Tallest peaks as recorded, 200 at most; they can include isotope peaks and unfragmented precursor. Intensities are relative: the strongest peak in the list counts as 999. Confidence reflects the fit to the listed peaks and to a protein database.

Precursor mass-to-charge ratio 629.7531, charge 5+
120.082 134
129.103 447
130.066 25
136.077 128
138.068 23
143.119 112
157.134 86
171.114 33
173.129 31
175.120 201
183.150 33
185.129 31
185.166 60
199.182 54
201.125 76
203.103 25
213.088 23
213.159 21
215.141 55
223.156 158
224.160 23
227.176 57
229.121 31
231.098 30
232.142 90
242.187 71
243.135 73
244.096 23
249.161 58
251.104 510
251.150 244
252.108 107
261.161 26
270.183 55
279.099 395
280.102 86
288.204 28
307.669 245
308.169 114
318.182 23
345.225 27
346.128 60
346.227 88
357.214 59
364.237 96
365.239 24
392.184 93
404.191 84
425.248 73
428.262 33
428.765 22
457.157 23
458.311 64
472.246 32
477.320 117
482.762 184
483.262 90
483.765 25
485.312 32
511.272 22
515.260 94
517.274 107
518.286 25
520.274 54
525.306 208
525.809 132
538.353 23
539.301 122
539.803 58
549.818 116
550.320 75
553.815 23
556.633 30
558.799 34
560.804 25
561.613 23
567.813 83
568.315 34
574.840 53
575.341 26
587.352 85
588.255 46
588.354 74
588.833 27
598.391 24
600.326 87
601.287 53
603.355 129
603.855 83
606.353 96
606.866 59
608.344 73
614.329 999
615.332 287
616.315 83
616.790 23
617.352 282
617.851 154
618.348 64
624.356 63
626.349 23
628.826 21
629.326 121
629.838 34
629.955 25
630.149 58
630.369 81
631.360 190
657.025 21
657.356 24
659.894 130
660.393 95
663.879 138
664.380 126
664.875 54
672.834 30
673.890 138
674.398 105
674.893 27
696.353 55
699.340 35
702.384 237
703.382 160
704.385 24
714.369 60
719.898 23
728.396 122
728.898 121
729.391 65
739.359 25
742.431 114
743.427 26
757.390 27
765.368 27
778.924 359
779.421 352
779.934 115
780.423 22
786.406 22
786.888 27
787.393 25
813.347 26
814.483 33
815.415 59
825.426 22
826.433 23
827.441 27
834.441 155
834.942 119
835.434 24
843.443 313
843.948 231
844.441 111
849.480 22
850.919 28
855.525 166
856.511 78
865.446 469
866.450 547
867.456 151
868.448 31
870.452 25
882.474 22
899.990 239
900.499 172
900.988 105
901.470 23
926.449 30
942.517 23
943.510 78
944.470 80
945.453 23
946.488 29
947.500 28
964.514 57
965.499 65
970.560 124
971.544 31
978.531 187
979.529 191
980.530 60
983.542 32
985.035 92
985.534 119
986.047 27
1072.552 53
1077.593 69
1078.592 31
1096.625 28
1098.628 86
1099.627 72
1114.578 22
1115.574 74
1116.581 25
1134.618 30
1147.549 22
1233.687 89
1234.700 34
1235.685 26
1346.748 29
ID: HLILKEDDIVGILETEDIKDLKPLNDR (prob. 99%)
Modifications: none | Chemical formula: C139H234N36O46 | Monoisotopic mass: 3143.7078 Da | Error: +6.8 ppm | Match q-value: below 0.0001 | Taxon: Arabidopsis thaliana
Identified fragments: 614.329 is y5 | 778.924 is y13^2 | 779.421 is y13^2 13C | 843.443 is y14^2 | 615.332 is y5 13C | 617.352 is b11^2 | 307.669 is y5^2 | 251.150 is b2 | 899.990 is y15^2 | 843.948 is y14^2 13C | 175.120 is y1 | 482.762 is b8^2 | 900.499 is y15^2 13C | 855.525 is y7 | 223.156 is a2 | 834.441 is y14-18^2 | 617.851 is b11^2 13C | 663.879 is y11^2 | 673.890 is b12^2 | 664.380 is y11^2 13C | 539.301 is b9^2 | 728.396 is y12^2 | 728.898 is y12^2 13C | 834.942 is y14-18^2 13C | 985.534 is y17^2 13C | 477.320 is b4 | 549.818 is y9^2 | 742.431 is y6 | 308.169 is y5^2 13C | 143.119 is internal GI-28 | 517.274 is y4 | 674.398 is b12^2 13C | 606.353 is y10^2 | 364.237 is b3 | 985.035 is y17^2 | 483.262 is b8^2 13C | 1233.687 is b11 | 346.227 is b3-18 | 600.326 is y15^3 | 1098.628 is y9 | 404.191 is y3 | 201.125 is internal DI-28 | 550.320 is y9^2 13C | 243.135 is internal LE | 425.248 is b7^2 | 608.344 is b11-18^2 | 1099.627 is y9 13C | 242.187 is internal LK | 1077.593 is b9 | 618.348 is b11^2 13C2 | 346.128 is internal TED | 185.166 is internal IV-28 | 357.214 is internal DIK | 539.803 is b9^2 13C | 964.514 is b8 | 227.176 is internal LI | 270.183 is internal IVG | 215.141 is internal LE-28 | 199.182 is internal LI-28 | 1234.700 is b11 13C | 171.114 is internal GI | 428.262 is y7^2 | 472.246 is internal DIKD | 485.312 is internal KDLK | 1078.592 is b9 13C | 229.121 is internal DI | 231.098 is internal ET | 946.488 is b8-18 | 588.833 is b10^2 | 483.765 is b8^2 13C2 | 203.103 is internal ET-28 | 657.356 is y17^3 13C | 365.239 is b3 13C | 213.088 is internal ET-18 | 626.349 is p-17^5 | 224.160 is a2 13C | 849.480 is b7 | 428.765 is y7^2 13C | 213.159 is internal IV | 657.025 is y17^3

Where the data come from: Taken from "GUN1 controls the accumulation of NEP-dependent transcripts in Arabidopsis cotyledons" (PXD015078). The sample comes from Arabidopsis thaliana. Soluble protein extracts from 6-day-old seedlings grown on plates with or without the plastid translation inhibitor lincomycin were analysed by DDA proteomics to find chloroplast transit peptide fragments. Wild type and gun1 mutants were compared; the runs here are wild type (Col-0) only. The sample: strain: Col-0; genotype: wild type; material: seedlings (cotyledons); treatment: lincomycin; time: 6 days after sowing; extract: soluble protein fraction. Enzyme used for proteolysis: trypsin. Note that the instrument was Q Exactive.